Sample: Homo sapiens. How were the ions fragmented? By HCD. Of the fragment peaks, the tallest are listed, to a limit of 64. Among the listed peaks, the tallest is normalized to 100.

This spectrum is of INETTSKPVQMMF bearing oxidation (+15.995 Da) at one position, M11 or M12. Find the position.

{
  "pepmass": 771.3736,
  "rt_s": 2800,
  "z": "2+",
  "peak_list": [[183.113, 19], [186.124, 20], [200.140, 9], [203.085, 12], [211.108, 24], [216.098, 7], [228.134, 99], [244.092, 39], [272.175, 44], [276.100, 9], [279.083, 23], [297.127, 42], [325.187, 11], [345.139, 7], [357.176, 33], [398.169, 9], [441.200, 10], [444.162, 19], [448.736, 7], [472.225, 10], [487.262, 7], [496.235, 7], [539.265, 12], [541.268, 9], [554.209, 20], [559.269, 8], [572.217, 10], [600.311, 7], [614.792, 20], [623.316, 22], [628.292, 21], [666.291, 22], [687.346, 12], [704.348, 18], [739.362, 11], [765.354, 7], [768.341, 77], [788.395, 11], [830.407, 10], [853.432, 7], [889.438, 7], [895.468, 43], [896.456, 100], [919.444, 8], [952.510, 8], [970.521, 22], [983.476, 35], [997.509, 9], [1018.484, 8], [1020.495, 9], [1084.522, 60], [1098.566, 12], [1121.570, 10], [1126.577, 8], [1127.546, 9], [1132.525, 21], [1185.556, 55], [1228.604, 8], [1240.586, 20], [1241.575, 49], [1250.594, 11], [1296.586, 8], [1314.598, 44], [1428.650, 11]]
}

The modified site is M11, giving INETTSKPVQM[Oxidation]MF. M11 fits y2 at 297.127 and b11++ at 623.316; the alternative, M12, fails to.

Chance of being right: 0.99
Labelled peaks:
- a2, 200.14
- b2-NH3, 211.11
- NE-CO internal, 216.10
- b2, 228.13
- NE internal, 244.09
- QM[Oxidation] internal, 276.10
- M[Oxidation]M internal, 279.08
- y2, 297.13
- PVQ internal, 325.19
- NET internal, 345.14
- b3, 357.18
- b4-NH3, 441.20
- y3, 444.16
- PVQM[Oxidation] internal, 472.23
- b5-H2O, 541.27
- y4-H2O, 554.21
- b5, 559.27
- y4, 572.22
- b11-NH3++, 614.79
- b11++, 623.32
- b6-H2O, 628.29
- y6, 768.34
- b8-H2O, 853.43
- b9-H2O, 952.51
- b9, 970.52
- y8, 983.48
- y9, 1084.52
- b10, 1098.57
- y10-CH4SO, 1121.57
- y10, 1185.56
- b11-NH3, 1228.60
- y11-H2O, 1296.59
- y11, 1314.60
- y12, 1428.65